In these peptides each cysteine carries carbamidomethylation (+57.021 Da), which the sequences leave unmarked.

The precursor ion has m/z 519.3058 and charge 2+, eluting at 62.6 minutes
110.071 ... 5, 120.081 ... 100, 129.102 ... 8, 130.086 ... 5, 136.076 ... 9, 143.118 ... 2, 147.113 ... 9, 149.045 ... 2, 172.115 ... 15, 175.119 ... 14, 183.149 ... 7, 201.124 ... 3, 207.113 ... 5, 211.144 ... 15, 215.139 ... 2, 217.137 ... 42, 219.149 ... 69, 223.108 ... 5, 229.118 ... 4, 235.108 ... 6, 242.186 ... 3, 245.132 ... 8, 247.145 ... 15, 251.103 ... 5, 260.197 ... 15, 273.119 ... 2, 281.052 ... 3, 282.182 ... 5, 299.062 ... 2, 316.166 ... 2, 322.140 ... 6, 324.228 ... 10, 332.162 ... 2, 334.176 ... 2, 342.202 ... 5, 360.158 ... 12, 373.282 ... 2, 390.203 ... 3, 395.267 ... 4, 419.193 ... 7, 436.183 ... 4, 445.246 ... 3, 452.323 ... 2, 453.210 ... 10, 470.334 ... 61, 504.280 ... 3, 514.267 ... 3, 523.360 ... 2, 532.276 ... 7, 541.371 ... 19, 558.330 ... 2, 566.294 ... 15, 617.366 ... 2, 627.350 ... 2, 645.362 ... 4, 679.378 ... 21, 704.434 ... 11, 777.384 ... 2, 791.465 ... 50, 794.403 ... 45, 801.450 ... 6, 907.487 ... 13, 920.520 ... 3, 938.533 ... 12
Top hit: VFSYAPLLK (confidence 99%)
Elemental formula: C52H80N10O12; Calculated mass: 1036.5957 Da; Mass error: +1.3 ppm; Taxon: Dehalobacter restrictus; Neutral mass: 1036.597 Da
Annotated peaks:
imm. F: 120.08
y1-H2O: 129.10
y1-NH3: 130.09
imm. Y: 136.08
y1: 147.11
internal-PL-CO: 183.15
internal-FS-CO: 207.11
internal-PL: 211.14
a2: 219.15
internal-SY-CO: 223.11
internal-FS: 235.11
y2-H2O: 242.19
b2: 247.15
internal-SY: 251.10
y2: 260.20
internal-APL: 282.18
b3-H2O: 316.17
internal-SYA: 322.14
internal-PLL: 324.23
internal-YAP: 332.16
b3: 334.18
y3: 373.28
internal-APLL: 395.27
internal-SYAP: 419.19
internal-YAPL: 445.25
y4-H2O: 452.32
y4: 470.33
y5: 541.37
y6: 704.43
y7: 791.47
y8-H2O: 920.52
y8: 938.53
Probably mixed in: MLDLLYDR (2+, m/z 519.77): y1 175.12, b2 245.13, b3 360.16, y3 453.21, y4 566.29, y5 679.38, y6 794.40, y7 907.49

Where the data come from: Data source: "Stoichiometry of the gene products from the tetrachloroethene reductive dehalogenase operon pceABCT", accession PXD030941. This sample is of Dehalobacter restrictus origin. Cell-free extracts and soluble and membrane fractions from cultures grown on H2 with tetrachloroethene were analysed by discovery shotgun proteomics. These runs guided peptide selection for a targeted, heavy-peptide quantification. The protease used was trypsin. The measurements used Orbitrap Exploris 480 as the mass spectrometer and HCD for fragmentation.